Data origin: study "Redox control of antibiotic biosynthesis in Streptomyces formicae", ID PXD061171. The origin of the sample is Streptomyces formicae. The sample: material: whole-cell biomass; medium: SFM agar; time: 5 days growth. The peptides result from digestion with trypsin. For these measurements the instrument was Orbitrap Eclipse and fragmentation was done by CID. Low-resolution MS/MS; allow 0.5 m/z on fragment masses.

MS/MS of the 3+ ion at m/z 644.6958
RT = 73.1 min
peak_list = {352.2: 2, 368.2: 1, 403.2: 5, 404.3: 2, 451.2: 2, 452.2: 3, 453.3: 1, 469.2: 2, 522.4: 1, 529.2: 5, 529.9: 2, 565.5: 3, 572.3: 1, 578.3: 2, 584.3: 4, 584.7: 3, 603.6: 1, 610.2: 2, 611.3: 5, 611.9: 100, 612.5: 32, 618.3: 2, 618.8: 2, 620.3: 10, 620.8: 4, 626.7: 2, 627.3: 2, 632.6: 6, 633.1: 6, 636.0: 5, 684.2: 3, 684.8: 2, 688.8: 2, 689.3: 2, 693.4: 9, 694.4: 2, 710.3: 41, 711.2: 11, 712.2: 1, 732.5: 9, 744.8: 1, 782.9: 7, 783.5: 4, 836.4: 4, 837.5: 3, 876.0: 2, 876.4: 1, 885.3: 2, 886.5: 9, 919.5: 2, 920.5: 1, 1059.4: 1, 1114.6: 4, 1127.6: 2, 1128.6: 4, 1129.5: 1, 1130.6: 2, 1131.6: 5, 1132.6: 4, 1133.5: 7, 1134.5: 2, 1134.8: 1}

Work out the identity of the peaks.
- 469.2: y4
- 710.3: y7 +PGS
- 620.3: y9²⁺ +PK[TMTpro]
- 565.5: b2 +[TMTpro]-LF
- 693.4: b3 +Q
- 611.9: b5²⁺ +PK[TMTpro]
- 732.5: b8²⁺ +PGS
- 782.9: b9²⁺ +T
- 694.4: b3 13C
- 711.2: y7 13C

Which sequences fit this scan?
[TMTpro]-LFQPK[TMTpro]PGSTGEY [99%]

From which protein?
Putative secreted protein (KY5_0310c, A0A291Q1F6), residues 724 to 735.

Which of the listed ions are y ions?
y4, y7 and y9.

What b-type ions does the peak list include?
b2, b3, b5, b8 and b9.